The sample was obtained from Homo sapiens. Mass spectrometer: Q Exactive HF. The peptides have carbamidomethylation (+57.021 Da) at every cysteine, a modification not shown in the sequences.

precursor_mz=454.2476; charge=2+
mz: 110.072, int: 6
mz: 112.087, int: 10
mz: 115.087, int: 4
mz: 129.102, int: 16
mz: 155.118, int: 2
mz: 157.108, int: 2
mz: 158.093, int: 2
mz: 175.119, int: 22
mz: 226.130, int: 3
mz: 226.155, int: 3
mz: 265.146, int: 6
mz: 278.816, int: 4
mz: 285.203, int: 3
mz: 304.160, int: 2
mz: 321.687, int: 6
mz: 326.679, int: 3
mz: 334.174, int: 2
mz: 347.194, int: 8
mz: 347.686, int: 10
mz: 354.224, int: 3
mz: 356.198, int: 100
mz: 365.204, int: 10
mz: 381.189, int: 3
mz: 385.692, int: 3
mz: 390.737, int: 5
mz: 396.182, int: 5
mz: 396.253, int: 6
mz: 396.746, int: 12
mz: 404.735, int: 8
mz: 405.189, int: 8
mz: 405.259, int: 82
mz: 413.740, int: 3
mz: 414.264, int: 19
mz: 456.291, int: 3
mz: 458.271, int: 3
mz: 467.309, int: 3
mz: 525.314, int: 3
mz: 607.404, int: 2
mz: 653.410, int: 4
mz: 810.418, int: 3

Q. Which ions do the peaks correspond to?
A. immonium R-NH3 (112.087), y1-H2O (157.108), y1-NH3 (158.093), y1 (175.119), b2 (285.203), b3-H3PO4 (354.224), p-H3PO4^2 (405.259), y4 (456.291), b4-H3PO4 (467.309), y5-H3PO4 (525.314), y6-H3PO4 (653.410)

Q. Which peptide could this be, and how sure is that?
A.
- RKS(+79.97)LPAR | near certain

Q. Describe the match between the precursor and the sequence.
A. Computed m/z 454.2473, giving +0.7 ppm error.

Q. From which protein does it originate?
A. Phosphatidylinositol-3,5-bisphosphate 3-phosphatase MTMR14 (MTMR14, Q8NCE2), residues 413 to 419.

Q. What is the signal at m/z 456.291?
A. Assignment for m/z 456.291: y4, i.e. the last 4 residues (LPAR), charge 1+.